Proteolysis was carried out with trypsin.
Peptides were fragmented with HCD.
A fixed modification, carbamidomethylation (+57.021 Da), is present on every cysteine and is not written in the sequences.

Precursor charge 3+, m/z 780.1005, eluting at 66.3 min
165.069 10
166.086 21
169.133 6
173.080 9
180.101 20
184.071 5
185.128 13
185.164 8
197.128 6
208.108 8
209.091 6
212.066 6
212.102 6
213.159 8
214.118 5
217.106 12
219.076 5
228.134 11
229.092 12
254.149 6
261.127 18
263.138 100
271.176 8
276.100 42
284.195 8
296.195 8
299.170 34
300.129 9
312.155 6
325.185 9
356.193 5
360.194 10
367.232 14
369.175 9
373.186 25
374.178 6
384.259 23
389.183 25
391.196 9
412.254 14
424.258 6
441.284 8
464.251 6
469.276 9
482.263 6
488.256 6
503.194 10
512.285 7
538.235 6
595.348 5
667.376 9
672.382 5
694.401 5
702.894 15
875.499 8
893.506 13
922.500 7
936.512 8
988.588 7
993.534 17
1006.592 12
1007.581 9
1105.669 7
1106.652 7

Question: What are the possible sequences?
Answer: ALGGIGPVDLLVNNAALVIM[Oxidation]QPF [near certain, 99%]

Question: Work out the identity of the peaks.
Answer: 166.086 is y(1); 185.128 is b(2); 228.134 is internal LGG; 254.149 is internal GPV; 263.138 is y(2); 271.176 is a(4); 284.195 is internal ALV; 299.170 is b(4); 300.129 is internal NNA; 312.155 is internal PVD; 325.185 is internal GIGP; 360.194 is internal VIM[Oxidation]; 367.232 is internal IGPV; 369.175 is internal GPVD; 373.186 is y(3)-18; 384.259 is a(5); 389.183 is internal IM[Oxidation]Q; 391.196 is y(3); 412.254 is b(5); 441.284 is a(6); 469.276 is b(6); 538.235 is y(4); 875.499 is b(10)-18; 893.506 is b(10); 988.588 is b(11)-18; 1006.592 is b(11)

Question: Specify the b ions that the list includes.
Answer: b2, b4, b5, b6, b10 and b11.